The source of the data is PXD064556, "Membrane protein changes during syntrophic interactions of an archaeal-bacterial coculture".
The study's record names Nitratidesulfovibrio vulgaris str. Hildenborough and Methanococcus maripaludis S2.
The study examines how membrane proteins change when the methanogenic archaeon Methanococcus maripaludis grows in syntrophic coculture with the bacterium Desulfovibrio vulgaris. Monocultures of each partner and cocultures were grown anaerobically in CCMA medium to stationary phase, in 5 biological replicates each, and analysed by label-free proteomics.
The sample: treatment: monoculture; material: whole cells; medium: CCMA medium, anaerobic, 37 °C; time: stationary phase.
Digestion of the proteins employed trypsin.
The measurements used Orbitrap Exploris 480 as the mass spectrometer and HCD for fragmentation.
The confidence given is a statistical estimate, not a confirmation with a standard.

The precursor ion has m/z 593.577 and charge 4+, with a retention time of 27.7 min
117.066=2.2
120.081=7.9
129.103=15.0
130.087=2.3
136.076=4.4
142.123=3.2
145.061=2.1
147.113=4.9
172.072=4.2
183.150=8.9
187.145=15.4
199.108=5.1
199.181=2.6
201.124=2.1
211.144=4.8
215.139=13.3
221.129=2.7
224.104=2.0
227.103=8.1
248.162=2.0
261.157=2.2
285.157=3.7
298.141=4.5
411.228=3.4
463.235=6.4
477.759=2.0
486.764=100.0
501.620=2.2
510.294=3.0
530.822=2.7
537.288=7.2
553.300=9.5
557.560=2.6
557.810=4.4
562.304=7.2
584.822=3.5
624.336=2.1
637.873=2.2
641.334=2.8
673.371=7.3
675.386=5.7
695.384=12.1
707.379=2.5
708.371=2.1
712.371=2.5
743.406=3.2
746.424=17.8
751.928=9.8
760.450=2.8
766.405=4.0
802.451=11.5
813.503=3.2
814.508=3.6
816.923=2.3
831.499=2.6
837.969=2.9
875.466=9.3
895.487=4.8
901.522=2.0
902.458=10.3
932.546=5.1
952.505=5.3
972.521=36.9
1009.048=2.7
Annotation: y(1) at 147.113, y(2) at 248.162, y(7) at 760.450, y(8) at 831.499, y(9) at 932.546, y(10)++ at 530.822, y(12)++ at 637.873, y(13)++ at 695.384, y(14)++ at 751.928, y(14)+++ at 501.620, y(15)++ at 802.451, y(16)++ at 837.969, y(17)++ at 895.487, y(18)++ at 952.505, y(19)++ at 1009.048, y(21)++++ at 557.560, b(2) at 145.061, y(1)-H2O at 129.103, y(1)-NH3 at 130.087, y(14)-NH3++ at 743.406, b(3)-H2O at 224.104, a(2) at 117.066, y(21)++++ isotope at 557.810
Best hit: GSPILNDATLDDVKTAGIDKVTK
Chance of being right: 99%
Molecular formula: C102H175N27O37
Monoisotopic mass: 2370.2642 Da
Share of listed intensity explained: 24%
Backbone bonds with an ion: 15 of 22
Protein match: Damage-control phosphatase ARMT1-like metal-binding domain-containing protein (MMP1253, Q6LXU4)
Residues: 188-210
Species: Methanococcus maripaludis
Observed mass: 2370.279 Da
Looks chimeric with: ITPEALVMANK, charge 2, m/z 593.83; its peaks: b(2) at 215.139, y(2) at 261.157, y(4) at 463.235, y(5) at 562.304, y(6) at 675.386, y(7) at 746.424, y(8) at 875.466, y(9) at 972.521